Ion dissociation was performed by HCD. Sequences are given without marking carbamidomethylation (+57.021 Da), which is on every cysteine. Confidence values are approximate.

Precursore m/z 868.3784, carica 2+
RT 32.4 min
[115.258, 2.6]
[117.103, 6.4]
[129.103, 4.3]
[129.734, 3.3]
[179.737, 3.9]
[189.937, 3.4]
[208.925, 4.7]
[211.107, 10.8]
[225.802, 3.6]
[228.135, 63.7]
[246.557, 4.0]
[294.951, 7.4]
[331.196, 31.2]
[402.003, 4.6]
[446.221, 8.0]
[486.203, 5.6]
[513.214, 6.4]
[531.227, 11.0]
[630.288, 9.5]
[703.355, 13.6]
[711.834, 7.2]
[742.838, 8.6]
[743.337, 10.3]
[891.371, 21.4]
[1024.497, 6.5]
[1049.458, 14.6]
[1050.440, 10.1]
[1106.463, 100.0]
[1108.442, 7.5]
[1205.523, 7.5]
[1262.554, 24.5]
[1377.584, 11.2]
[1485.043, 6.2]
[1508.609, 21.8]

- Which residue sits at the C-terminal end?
  It is lysine (K).

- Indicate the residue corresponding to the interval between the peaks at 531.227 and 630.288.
  The residue matching the gap of 99.061 is valine (V), residue mass 99.068.

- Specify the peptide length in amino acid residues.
  17 amino acid residues.

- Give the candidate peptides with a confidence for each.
  VQMDGVGGTSENDDPSK
Assignment confidence: very strong

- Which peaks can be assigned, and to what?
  {"331.20": "y3", "446.22": "y4", "891.37": "y8", "1049.46": "y10", "1106.46": "y11", "1205.52": "y12", "1262.55": "y13", "1377.58": "y14", "1508.61": "y15", "228.14": "b2", "531.23": "b5", "630.29": "b6", "129.10": "y1-H2O", "211.11": "b2-NH3", "513.21": "b5-H2O"}

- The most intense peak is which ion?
  At m/z 1106.463: y11, corresponding to the last 11 residues (GGTSENDDPSK), charge 1+.

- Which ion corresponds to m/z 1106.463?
  Peak m/z 1106.463 -> y11: the last 11 residues (GGTSENDDPSK), charge 1+.